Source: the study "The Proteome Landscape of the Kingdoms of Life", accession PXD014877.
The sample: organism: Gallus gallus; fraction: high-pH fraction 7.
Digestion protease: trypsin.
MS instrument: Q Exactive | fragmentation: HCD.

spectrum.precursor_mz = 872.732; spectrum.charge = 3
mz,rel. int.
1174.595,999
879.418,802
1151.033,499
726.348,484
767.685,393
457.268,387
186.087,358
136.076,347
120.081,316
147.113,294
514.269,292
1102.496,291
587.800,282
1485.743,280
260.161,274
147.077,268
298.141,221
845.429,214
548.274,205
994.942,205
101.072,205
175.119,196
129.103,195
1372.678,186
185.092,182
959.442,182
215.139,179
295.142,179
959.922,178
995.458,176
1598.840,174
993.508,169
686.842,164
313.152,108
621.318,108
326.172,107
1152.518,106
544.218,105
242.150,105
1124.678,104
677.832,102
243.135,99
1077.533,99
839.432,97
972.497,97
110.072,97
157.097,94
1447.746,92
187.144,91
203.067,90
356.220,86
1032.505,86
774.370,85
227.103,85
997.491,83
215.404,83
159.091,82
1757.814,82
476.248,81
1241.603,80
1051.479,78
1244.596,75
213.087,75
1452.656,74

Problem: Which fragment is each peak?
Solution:
147.113 → y1 +K
514.269 → y4 +FGY
726.348 → y6 +PD
839.432 → y7 +L
997.491 → y9 +SA
1757.814 → y15
879.418 → y15^2
959.442 → y16^2 +C[Carbamidomethyl]
994.942 → y17^2 +A
1102.496 → y19^2 +SQ
1151.033 → y20^2 +P
767.685 → y20^3
203.067 → b2 +DS
129.103 → y1-18
147.077 → y2-17^2
298.141 → b3-18
295.142 → PSQ-18 internal
313.152 → PSQ internal
326.172 → LPD internal
544.218 → PSQAC[Carbamidomethyl] internal
101.072 → immonium Q
110.072 → immonium H
120.081 → immonium F
136.076 → immonium Y
159.091 → immonium W

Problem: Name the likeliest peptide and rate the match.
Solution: {"DSIPSQAC[Carbamidomethyl]PPHWDQSALPDFGYK": 0.99}